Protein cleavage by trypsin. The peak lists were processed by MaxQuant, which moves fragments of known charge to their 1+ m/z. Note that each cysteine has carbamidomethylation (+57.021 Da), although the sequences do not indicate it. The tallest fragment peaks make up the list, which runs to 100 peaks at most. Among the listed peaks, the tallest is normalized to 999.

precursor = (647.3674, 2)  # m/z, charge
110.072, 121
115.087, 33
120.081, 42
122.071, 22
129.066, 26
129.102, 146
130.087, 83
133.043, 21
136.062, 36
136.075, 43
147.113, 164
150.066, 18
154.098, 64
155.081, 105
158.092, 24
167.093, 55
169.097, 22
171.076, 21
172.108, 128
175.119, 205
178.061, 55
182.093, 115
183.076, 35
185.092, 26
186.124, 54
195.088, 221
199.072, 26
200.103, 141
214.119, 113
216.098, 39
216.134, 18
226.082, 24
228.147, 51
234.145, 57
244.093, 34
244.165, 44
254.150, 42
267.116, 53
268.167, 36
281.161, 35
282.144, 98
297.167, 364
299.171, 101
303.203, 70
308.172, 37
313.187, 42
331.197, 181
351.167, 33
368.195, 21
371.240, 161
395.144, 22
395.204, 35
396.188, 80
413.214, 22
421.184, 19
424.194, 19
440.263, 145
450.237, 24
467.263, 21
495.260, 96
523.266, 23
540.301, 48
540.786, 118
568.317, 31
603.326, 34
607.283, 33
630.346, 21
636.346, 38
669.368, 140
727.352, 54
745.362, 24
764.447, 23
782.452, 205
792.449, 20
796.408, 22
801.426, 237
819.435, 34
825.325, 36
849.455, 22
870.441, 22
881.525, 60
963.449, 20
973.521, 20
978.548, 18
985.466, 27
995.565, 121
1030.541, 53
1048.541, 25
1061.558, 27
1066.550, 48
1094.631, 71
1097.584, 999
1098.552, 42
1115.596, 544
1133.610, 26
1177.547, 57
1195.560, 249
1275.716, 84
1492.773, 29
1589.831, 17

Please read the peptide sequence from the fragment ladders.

In neutral form, the 2+ precursor at m/z 647.3674 has a mass of 1292.720 Da.

y series read C-terminus first; origin at water plus a proton (19.018):
y1 147.113: +128.095 = K
y 303.203: +156.090 = a gap, perhaps R, or G + V
y 440.263: +137.060 = H
y 568.317: +128.054 = Q
y 669.368: +101.051 = T
y 782.452: +113.084 = L/I
y 881.525: +99.073 = V
y 995.565: +114.040 = N
y 1094.631: +99.066 = V
How far from the last y ion to MH+? 199.10 = a gap, perhaps A + Q

b ions, from the N-terminus, starting at a proton (1.007):
b2 200.103: +199.096 = a gap, perhaps A + Q
b3 299.171: +99.068 = V
b4 413.214: +114.043 = N

From these steps alone: {199.096}VNVLTQH{156.090}K. Mass does not tell L from I, so L stands for either.

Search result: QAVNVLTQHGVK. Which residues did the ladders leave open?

199.096 Da is QA, whose residues add up to 199.096.
156.090 Da is GV, whose residues add up to 156.090.
Peptide mass: 1292.720 Da (calculated).

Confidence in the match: high
Marked peaks:
y1 147.113
y3 303.203
y4 440.263
y5 568.317
y6 669.368
y7 782.452
y8 881.525
y9 995.565
y10 1094.631
b2 200.103
b3 299.171
b4 413.214
y1-H2O 129.102
y1-NH3 130.087
y7-H2O 764.447
b2-H2O 182.093
b2-NH3 183.076
b3-H2O 281.161
b3-NH3 282.144
b4-H2O 395.204
b4-NH3 396.188
b5-NH3 495.260
b9-H2O 973.521
b10-H2O 1030.541
a2 172.108
internal-VNV 313.187
internal-TQHG 424.194
Imm-H 110.072